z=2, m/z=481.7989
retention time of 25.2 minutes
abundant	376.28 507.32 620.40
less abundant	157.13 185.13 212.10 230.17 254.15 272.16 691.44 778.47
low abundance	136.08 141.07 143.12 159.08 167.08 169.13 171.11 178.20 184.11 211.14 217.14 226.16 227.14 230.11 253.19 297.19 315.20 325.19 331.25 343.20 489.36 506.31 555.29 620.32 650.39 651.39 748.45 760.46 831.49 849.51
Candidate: IASAIMK(tmt)
Reliability: 99%
Error: -0.1 ppm | Intensity explained: 90% | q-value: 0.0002 | Source protein: Fumarate hydratase, mitochondrial (Fh, P97807) | Protein positions: 113-119 | Taxon: Mus musculus | Measured neutral mass: 961.583 Da
Peak identities: AS-H2O internal (141.07); a2 (157.13); AS internal (159.08); b2 (185.13); ASA-H2O internal (212.10); ASA internal (230.11); intact tag (230.17); b3-H2O (254.15); b3 (272.16); a4 (315.20); b4-H2O (325.19); b4 (343.20); y1 (376.28); y2 (507.32); y3 (620.40); y4 (691.44); y5-H2O (760.46); y5 (778.47); y6-H2O (831.49); y6 (849.51)

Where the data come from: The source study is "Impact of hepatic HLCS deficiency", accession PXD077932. In terms of species, the sample is from Mus musculus. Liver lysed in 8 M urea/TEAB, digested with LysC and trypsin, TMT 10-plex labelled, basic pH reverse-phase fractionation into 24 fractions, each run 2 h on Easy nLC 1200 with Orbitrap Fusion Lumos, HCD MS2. Sample conditions: run type: fraction series; material: liver; genotype: Hlcs floxed; time: 24 h fasted; tmt mix: eGFP-injected control and iCre-injected Hlcs liver knockout; fraction: 2. Digestion protease: trypsin. Spectra were acquired by HCD fragmentation; the instrument was Orbitrap Fusion Lumos.